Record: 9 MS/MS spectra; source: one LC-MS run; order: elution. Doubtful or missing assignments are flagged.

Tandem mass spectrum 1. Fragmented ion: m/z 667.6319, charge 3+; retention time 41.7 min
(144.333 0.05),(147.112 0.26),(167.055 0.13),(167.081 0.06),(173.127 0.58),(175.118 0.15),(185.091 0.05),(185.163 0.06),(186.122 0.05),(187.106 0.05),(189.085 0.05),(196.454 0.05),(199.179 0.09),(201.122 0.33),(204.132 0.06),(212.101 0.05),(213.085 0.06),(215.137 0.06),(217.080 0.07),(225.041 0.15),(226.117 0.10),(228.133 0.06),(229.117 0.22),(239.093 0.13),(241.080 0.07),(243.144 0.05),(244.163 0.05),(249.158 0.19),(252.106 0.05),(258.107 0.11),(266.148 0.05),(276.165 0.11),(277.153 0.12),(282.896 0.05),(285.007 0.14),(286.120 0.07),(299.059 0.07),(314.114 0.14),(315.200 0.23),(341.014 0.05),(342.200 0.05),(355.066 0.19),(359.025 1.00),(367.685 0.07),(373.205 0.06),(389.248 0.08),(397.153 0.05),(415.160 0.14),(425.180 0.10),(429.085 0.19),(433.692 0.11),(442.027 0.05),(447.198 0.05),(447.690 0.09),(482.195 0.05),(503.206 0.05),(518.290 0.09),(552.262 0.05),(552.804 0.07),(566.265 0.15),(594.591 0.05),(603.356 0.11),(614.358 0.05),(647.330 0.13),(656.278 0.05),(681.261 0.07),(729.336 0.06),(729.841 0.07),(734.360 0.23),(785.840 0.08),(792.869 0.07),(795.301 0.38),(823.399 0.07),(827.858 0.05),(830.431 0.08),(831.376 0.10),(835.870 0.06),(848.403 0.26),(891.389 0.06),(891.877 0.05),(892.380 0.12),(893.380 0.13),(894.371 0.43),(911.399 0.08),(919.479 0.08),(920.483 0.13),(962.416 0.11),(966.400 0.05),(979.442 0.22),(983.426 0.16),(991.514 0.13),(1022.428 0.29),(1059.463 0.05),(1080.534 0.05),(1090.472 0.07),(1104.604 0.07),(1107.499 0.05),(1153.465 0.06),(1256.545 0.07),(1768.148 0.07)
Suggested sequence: C(pyrocam)GLTEHNVQMNSEENKK
Confidence in the match: 70%
Labelled peaks:
| m/z | ion |
|---|---|
| 147.112 | y1 |
| 389.248 | y3 |
| 518.290 | y4 |
| 647.330 | y5 |
| 734.360 | y6 |
| 367.685 | y6^2 |
| 848.403 | y7 |
| 979.442 | y8 |
| 1107.499 | y9 |
| 729.336 | y12^2 |
| 314.114 | b3 |
| 415.160 | b4 |
| 681.261 | b6 |
| 795.301 | b7 |
| 894.371 | b8 |
| 447.690 | b8^2 |
| 1022.428 | b9 |
| 1153.465 | b10 |
| 831.376 | y7-NH3 |
| 962.416 | y8-NH3 |
| 1090.472 | y9-NH3 |
| 835.870 | y14-NH3^2 |
| 397.153 | b4-H2O |
| 503.206 | b9-NH3^2 |
| 286.120 | a3 |
| 482.195 | int(TEHN) |
| 729.841 | y12^2 iso1 |

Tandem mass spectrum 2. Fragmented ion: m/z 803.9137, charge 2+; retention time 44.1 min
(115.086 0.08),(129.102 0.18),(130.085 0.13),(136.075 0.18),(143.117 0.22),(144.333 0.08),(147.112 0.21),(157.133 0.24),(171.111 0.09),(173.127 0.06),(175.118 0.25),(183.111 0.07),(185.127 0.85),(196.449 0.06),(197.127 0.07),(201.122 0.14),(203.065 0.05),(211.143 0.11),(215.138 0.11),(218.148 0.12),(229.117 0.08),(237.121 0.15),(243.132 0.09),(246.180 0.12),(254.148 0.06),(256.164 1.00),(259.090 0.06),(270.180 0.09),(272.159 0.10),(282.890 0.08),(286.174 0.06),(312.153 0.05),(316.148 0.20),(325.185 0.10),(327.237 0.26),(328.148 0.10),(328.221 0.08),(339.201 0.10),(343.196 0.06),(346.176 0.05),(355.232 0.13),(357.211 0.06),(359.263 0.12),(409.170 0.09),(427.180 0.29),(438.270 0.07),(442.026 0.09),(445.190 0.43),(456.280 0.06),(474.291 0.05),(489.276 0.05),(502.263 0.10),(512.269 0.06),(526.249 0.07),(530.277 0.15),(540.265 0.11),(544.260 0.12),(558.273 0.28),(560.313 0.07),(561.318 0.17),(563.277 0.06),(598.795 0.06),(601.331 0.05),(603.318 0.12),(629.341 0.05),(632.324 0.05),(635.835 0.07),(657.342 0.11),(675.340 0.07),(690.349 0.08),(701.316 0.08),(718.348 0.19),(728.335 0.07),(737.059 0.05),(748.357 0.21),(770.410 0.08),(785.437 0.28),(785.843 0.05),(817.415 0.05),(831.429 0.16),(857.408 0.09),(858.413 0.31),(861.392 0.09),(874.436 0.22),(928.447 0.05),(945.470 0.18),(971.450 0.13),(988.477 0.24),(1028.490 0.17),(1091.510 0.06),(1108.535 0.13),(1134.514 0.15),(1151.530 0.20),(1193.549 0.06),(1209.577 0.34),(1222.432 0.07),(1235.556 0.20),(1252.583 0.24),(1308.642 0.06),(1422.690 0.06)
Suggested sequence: LAAVTYNGVDNN(deam)RAK
Confidence in the match: 90%
Organism: Sparus aurata; Order taken from the database: L1-A2, N12-R13
Labelled peaks:
| m/z | ion |
|---|---|
| 147.112 | y1 |
| 218.148 | y2 |
| 489.276 | y4 |
| 603.318 | y5 |
| 718.348 | y6 |
| 817.415 | y7 |
| 874.436 | y8 |
| 988.477 | y9 |
| 1151.530 | y10 |
| 1252.583 | y11 |
| 1422.690 | y13 |
| 185.127 | b2 |
| 256.164 | b3 |
| 355.232 | b4 |
| 456.280 | b5 |
| 129.102 | y1-H2O |
| 130.085 | y1-NH3 |
| 201.122 | y2-NH3 |
| 701.316 | y6-NH3 |
| 857.408 | y8-NH3 |
| 971.450 | y9-NH3 |
| 1134.514 | y10-NH3 |
| 1235.556 | y11-NH3 |
| 438.270 | b5-H2O |
| 601.331 | b6-H2O |
| 157.133 | a2 |
| 327.237 | a4 |
| 254.148 | int(AVT-H2O) |
| 272.159 | int(AVT) |
| 343.196 | int(AAVT) |
| 136.075 | imm(Y) |

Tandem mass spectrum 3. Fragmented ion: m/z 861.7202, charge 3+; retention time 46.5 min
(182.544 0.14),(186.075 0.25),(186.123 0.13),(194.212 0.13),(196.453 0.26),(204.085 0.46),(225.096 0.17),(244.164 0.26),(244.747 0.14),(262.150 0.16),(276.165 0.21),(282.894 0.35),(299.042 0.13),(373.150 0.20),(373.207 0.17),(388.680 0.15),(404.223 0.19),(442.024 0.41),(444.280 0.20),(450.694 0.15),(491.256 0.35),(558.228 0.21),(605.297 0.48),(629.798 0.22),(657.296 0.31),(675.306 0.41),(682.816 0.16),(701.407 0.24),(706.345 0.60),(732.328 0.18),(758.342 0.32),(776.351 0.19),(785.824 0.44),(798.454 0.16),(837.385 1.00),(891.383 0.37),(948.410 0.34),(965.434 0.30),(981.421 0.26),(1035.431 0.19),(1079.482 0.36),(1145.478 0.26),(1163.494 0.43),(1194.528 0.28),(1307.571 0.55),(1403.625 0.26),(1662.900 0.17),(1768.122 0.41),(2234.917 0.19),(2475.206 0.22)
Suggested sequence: HSTYSVTN(deam)GSQLNNNQMTNSQTR
Confidence in the match: 99%
Organism: Sparus aurata; Order taken from the database: H1-S2, T3-V6, T22-R23
Labelled peaks:
| m/z | ion |
|---|---|
| 276.165 | y2 |
| 404.223 | y3 |
| 491.256 | y4 |
| 605.297 | y5 |
| 706.345 | y6 |
| 837.385 | y7 |
| 965.434 | y8 |
| 1079.482 | y9 |
| 1307.571 | y11 |
| 225.096 | b2 |
| 675.306 | b6 |
| 776.351 | b7 |
| 388.680 | b7^2 |
| 891.383 | b8 |
| 948.410 | b9 |
| 1035.431 | b10 |
| 1163.494 | b11 |
| 1403.625 | y12-NH3 |
| 558.228 | b5-H2O |
| 657.296 | b6-H2O |
| 758.342 | b7-H2O |
| 1145.478 | b11-H2O |
| 981.421 | b18-NH3^2 |

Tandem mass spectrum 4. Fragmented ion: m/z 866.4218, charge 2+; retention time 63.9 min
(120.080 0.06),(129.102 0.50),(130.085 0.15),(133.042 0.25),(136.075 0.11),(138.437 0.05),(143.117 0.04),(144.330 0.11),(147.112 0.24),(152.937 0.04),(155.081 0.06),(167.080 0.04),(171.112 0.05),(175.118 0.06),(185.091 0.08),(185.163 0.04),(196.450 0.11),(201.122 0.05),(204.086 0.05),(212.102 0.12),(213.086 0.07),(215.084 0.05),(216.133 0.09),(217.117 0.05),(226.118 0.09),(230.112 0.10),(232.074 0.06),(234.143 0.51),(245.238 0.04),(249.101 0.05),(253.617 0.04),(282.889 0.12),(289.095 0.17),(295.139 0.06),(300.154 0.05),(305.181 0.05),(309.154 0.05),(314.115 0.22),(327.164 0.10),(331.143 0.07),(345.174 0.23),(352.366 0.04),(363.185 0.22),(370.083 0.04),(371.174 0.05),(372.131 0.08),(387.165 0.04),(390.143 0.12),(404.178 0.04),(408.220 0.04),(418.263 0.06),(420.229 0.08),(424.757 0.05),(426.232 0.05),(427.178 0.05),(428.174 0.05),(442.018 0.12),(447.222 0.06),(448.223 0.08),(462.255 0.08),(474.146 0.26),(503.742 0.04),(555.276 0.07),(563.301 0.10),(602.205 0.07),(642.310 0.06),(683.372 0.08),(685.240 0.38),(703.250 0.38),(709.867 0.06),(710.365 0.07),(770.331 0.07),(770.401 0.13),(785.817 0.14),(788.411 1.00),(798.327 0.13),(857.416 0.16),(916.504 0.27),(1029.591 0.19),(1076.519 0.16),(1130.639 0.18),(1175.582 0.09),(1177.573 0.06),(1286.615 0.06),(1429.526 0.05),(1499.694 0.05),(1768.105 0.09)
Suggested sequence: C(pyrocam)VAC(cam)QTLKPGATVESK
Confidence in the match: 70%
Labelled peaks:
| m/z | ion |
|---|---|
| 147.112 | y1 |
| 234.143 | y2 |
| 363.185 | y3 |
| 462.255 | y4 |
| 563.301 | y5 |
| 788.411 | y8 |
| 916.504 | y9 |
| 1029.591 | y10 |
| 1130.639 | y11 |
| 709.867 | y13^2 |
| 314.115 | b3 |
| 474.146 | b4 |
| 602.205 | b5 |
| 703.250 | b6 |
| 129.102 | y1-H2O |
| 130.085 | y1-NH3 |
| 216.133 | y2-H2O |
| 217.117 | y2-NH3 |
| 345.174 | y3-H2O |
| 770.401 | y8-H2O |
| 685.240 | b6-H2O |
| 798.327 | b7-H2O |
| 215.084 | a2 |
| 857.416 | precursor-H2O^2 |
| 143.117 | int(VA-CO) |
| 155.081 | int(PG) |
| 171.112 | int(VA) |
| 201.122 | int(TV) |
| 212.102 | int(QT-H2O) |
| 226.118 | int(PGA) |
| 230.112 | int(QT) |
| 232.074 | int(AC(cam)) |
| 289.095 | int(C(cam)Q) |
| 327.164 | int(PGAT) |
| 331.143 | int(VAC(cam)) |
| 372.131 | int(C(cam)QT-H2O) |
| 390.143 | int(C(cam)QT) |
| 426.232 | int(PGATV) |
| 555.276 | int(PGATVE) |
| 133.042 | imm(C(cam)) |
| 710.365 | y13^2 iso1 |

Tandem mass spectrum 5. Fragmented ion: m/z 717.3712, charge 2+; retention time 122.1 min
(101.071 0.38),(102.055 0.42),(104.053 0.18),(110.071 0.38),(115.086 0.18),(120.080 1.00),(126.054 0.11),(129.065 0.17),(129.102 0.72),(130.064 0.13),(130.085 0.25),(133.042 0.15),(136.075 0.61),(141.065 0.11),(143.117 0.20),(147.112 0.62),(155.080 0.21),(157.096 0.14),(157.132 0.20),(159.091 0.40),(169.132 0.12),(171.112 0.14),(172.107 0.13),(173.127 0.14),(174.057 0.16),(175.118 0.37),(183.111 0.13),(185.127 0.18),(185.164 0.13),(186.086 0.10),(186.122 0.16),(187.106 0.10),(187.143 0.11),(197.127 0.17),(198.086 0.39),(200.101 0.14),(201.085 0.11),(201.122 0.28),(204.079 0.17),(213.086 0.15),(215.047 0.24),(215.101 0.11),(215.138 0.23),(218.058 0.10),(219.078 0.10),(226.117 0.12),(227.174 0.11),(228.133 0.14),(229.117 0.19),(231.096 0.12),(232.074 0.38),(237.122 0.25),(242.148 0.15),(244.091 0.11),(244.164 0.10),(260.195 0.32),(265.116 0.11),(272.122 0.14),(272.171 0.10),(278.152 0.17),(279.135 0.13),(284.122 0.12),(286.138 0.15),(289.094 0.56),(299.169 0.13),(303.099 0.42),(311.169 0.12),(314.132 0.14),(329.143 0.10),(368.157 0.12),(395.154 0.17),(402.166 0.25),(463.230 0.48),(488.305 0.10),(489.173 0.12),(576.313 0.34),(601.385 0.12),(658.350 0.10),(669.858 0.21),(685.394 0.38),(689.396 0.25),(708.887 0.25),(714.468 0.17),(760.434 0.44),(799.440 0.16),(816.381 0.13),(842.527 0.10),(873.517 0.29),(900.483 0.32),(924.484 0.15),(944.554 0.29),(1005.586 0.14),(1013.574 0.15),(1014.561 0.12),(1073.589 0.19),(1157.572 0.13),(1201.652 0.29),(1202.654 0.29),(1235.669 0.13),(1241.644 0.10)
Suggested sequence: AC(cam)GAEALALLGQMK via the M+1 peak
Confidence in the match: 99%
Organism: Sparus aurata; Order taken from the database: A1-C2, G11-Q12
Labelled peaks:
| m/z | ion |
|---|---|
| 147.112 | y1 |
| 278.152 | y2 |
| 463.230 | y4 |
| 576.313 | y5 |
| 689.396 | y6 |
| 760.434 | y7 |
| 873.517 | y8 |
| 944.554 | y9 |
| 1073.589 | y10 |
| 1201.652 | y12 |
| 232.074 | b2 |
| 289.094 | b3 |
| 489.173 | b5 |
| 129.102 | y1-H2O |
| 130.085 | y1-NH3 |
| 204.079 | a2 |
| 272.122 | int(AEA) |
| 299.169 | int(LGQ) |
| 329.143 | int(GAEA) |
| 101.071 | imm(Q) |
| 102.055 | imm(E) |
| 104.053 | imm(M) |
| 133.042 | imm(C(cam)) |
| 1202.654 | y12 iso1 |

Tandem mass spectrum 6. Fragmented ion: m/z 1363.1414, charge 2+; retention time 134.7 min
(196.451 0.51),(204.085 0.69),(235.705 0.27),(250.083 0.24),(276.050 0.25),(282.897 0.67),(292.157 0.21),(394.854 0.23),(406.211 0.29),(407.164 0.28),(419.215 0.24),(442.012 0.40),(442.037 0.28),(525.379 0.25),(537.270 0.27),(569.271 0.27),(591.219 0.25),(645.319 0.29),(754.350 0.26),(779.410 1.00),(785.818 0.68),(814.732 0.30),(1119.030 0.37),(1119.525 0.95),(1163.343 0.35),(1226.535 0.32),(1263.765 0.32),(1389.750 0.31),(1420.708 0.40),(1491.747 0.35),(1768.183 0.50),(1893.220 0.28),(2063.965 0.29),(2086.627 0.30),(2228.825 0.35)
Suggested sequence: FIDPTATEDENAGLDLNEPLYMQK via the M+1 peak
Confidence in the match: 85%
Organism: Sparus aurata; Order taken from the database: F1-A6, T7-N11, G13-E18, P19-L20, M22-K24
Labelled peaks:
| m/z | ion |
|---|---|
| 406.211 | y3 |
| 569.271 | y4 |
| 779.410 | y6 |
| 1420.708 | y12 |
| 1491.747 | y13 |
| 645.319 | b6 |

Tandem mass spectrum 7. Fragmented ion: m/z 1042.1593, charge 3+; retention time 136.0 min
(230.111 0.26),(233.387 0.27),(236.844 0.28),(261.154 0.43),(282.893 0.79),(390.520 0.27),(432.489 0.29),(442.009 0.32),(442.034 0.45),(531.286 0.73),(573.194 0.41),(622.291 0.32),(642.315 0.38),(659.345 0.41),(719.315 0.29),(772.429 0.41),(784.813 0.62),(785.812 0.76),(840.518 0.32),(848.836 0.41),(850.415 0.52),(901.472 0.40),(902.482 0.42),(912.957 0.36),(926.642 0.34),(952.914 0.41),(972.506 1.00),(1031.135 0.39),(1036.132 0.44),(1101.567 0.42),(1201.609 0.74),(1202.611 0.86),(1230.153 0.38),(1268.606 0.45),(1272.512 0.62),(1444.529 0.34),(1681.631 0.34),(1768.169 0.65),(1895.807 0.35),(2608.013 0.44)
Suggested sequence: QM(ox)ENADAERDIYDELLTQAEIQGNVNK via the M+1 peak
Confidence in the match: 90%
Organism: Sparus aurata; Order taken from the database: Q1-E14, T17-Q18, G23-V25, N26-K27
Labelled peaks:
| m/z | ion |
|---|---|
| 261.154 | y2 |
| 531.286 | y5 |
| 659.345 | y6 |
| 772.429 | y7 |
| 901.472 | y8 |
| 972.506 | y9 |
| 1201.609 | y11 |
| 848.836 | b14^2 |
| 642.315 | y6-NH3 |
| 573.194 | b5-NH3 |
| 1272.512 | b11-NH3 |
| 952.914 | b16-H2O^2 |
| 902.482 | y8 iso1 |
| 1202.611 | y11 iso1 |

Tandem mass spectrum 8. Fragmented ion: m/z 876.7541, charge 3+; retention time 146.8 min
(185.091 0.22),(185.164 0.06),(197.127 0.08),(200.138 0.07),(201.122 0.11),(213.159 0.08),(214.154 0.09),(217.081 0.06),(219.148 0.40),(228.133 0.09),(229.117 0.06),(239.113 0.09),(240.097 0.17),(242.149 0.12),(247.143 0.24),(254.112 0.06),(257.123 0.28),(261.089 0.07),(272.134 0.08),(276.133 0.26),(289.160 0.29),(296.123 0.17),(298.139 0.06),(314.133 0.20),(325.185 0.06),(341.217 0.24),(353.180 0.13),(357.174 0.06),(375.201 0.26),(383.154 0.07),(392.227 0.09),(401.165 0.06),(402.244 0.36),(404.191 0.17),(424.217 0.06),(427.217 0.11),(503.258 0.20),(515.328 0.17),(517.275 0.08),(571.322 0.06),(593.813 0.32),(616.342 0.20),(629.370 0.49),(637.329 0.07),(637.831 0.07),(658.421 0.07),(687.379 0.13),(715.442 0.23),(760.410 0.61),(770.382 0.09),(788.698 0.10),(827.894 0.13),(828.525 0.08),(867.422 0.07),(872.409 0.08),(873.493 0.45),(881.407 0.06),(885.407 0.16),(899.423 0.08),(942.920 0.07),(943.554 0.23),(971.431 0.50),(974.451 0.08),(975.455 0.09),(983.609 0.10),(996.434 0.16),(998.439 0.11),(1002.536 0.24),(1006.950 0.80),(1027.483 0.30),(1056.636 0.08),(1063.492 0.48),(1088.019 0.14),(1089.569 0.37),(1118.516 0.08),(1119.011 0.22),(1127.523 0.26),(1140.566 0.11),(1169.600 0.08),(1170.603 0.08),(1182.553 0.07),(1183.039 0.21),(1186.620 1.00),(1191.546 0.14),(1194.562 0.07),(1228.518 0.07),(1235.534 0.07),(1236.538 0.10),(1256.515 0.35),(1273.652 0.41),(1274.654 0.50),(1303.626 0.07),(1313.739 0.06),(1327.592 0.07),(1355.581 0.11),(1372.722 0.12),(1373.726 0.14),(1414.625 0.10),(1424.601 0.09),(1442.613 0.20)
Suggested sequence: VFQQLAGDDMEVSPSELMNILNR plus a sodium ion in place of a proton (+21.982 Da), site not determined
Confidence in the match: 90%
Organism: Sparus aurata
Labelled peaks:
| m/z | ion |
|---|---|
| 289.160 | y2 |
| 402.244 | y3 |
| 515.328 | y4 |
| 629.370 | y5 |
| 760.410 | y6 |
| 873.493 | y7 |
| 1002.536 | y8 |
| 1089.569 | y9 |
| 1186.620 | y10 |
| 593.813 | y10^2 |
| 1273.652 | y11 |
| 637.329 | y11^2 |
| 1372.722 | y12 |
| 827.894 | y14^2 |
| 885.407 | y15^2 |
| 942.920 | y16^2 |
| 971.431 | y17^2 |
| 1006.950 | y18^2 |
| 1063.492 | y19^2 |
| 1127.523 | y20^2 |
| 1191.546 | y21^2 |
| 247.143 | b2 |
| 375.201 | b3 |
| 503.258 | b4 |
| 616.342 | b5 |
| 687.379 | b6 |
| 974.451 | b9 |
| 1256.515 | b11 |
| 1355.581 | b12 |
| 1442.613 | b13 |
| 272.134 | y2-NH3 |
| 1169.600 | y10-NH3 |
| 998.439 | y18-NH3^2 |
| 1118.516 | y20-H2O^2 |
| 1119.011 | y20-NH3^2 |
| 1182.553 | y21-H2O^2 |
| 1183.039 | y21-NH3^2 |
| 1424.601 | b13-H2O |
| 219.148 | a2 |
| 1228.518 | a11 |
| 1327.592 | a12 |
| 1414.625 | a13 |
| 185.091 | int(SP) |
| 200.138 | int(NI-CO) |
| 214.154 | int(QL-CO) |
| 217.081 | int(SE) |
| 228.133 | int(NI) |
| 242.149 | int(QL) |
| 257.123 | int(QQ) |
| 276.133 | int(FQ) |
| 296.123 | int(PSE-H2O) |
| 314.133 | int(PSE) |
| 341.217 | int(NIL) |
| 357.174 | int(LAGD) |
| 401.165 | int(SPSE) |
| 404.191 | int(FQQ) |
| 427.217 | int(PSEL) |
| 517.275 | int(FQQL) |
| 637.831 | y11^2 iso1 |
| 975.455 | b9 iso1 |
| 1170.603 | y10-NH3 iso1 |
| 1274.654 | y11 iso1 |
| 1373.726 | y12 iso1 |

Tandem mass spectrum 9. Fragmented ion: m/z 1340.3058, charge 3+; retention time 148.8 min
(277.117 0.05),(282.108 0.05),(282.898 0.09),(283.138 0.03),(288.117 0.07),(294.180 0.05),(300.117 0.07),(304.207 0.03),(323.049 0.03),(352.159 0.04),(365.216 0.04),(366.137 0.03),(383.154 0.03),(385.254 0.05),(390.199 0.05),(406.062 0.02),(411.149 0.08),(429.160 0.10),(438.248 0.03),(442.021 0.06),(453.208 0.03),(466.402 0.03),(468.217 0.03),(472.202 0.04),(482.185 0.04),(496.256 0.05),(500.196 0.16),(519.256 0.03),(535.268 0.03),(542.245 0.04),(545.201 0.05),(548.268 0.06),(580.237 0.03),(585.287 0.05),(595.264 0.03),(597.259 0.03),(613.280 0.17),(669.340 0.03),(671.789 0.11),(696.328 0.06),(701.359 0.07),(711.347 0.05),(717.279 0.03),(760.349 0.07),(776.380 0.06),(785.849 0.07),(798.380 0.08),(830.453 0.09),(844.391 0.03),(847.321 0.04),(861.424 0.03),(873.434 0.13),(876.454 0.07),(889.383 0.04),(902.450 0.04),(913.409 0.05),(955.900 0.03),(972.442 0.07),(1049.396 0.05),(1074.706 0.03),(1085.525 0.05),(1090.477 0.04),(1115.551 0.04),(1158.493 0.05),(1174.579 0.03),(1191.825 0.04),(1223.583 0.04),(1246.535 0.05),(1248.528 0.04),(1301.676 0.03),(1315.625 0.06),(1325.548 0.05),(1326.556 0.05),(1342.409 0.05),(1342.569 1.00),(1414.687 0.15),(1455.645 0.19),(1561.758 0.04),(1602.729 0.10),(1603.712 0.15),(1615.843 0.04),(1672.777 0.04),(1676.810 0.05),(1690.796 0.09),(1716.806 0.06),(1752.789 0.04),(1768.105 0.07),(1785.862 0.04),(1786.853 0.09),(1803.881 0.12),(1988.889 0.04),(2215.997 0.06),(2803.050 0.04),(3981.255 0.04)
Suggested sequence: ILGSNFSPGQNAEVFELPDSEALFLPSNMDSSQMAFK via the M+1 peak
Confidence in the match: 99%
Organism: Sparus aurata; Order taken from the database: I1-G9, Q10-N11, A12-E13, P18-E21, A22-L23, P26-S27, N28-M29, S32-Q33, F36-K37
Labelled peaks:
| m/z | ion |
|---|---|
| 294.180 | y2 |
| 365.216 | y3 |
| 496.256 | y4 |
| 711.347 | y6 |
| 798.380 | y7 |
| 913.409 | y8 |
| 1158.493 | y10 |
| 1342.569 | y12 |
| 671.789 | y12^2 |
| 1455.645 | y13 |
| 1602.729 | y14 |
| 1786.853 | y16 |
| 873.434 | b9 |
| 1115.551 | b11 |
| 1315.625 | b13 |
| 1414.687 | b14 |
| 1561.758 | b15 |
| 1690.796 | b16 |
| 1803.881 | b17 |
| 1325.548 | y12-NH3 |
| 701.359 | b7-H2O |
| 1672.777 | b16-H2O |
| 1785.862 | b17-H2O |
| 277.117 | int(FE) |
| 282.108 | int(PDS-H2O) |
| 283.138 | int(PGQ) |
| 288.117 | int(SEA) |
| 300.117 | int(PDS) |
| 390.199 | int(FEL) |
| 429.160 | int(PDSE) |
| 468.217 | int(PGQNA) |
| 500.196 | int(PDSEA) |
| 545.201 | int(PSNMD) |
| 597.259 | int(PGQNAE) |
| 613.280 | int(PDSEAL) |
| 1326.556 | y12-NH3 iso1 |

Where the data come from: The sample material stems from Sparus aurata. Sample conditions: material: skin mucus; treatment: repeated net-handling. Digestion protease: trypsin. The experiment used Q Exactive as its mass spectrometer.